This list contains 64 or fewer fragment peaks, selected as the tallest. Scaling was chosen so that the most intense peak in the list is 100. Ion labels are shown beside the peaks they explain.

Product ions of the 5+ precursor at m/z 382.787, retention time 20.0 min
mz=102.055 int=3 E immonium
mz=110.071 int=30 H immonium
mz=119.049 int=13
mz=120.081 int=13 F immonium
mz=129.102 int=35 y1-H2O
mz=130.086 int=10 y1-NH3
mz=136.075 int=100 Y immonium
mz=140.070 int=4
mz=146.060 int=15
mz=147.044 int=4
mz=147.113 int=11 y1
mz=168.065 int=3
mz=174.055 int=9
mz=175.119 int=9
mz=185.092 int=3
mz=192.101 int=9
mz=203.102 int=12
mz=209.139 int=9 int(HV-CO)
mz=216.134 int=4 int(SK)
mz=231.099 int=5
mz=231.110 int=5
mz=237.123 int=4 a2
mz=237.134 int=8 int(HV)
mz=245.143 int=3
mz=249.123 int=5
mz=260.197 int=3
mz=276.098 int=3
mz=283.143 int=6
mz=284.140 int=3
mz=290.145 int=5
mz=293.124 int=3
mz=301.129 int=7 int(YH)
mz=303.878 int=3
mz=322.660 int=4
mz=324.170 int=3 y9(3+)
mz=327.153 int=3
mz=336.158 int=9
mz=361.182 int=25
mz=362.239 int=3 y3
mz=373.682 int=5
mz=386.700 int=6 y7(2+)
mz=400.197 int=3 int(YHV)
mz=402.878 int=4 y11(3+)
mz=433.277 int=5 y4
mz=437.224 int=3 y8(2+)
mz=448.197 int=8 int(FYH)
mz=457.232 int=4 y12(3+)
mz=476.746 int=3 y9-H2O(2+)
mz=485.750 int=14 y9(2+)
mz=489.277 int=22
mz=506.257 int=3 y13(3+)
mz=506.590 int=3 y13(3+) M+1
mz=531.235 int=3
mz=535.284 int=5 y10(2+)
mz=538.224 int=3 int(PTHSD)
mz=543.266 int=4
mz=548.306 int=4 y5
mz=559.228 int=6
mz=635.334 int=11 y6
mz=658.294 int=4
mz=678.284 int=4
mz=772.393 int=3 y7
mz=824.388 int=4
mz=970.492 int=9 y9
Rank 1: YTEFYHVPTHSDASKK (0.99)
PTMs: none; Theoretical neutral mass: 1908.9006 Da; Explained intensity: 60%; Bonds covered: 12 of 15; Protein match: PDZ and LIM domain protein 5 (PDLIM5, Q96HC4); Protein's organism: Homo sapiens; Neutral mass: 1908.899 Da

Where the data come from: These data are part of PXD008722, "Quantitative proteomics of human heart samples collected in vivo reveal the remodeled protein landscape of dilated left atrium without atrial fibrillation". Origin (species): Homo sapiens. Experimental condition: material: right atrium biopsy; clinical group: mitral valve regurgitation; fraction: 4. The sample was digested using trypsin. Peptides were fragmented with HCD and the spectra were recorded on Q Exactive.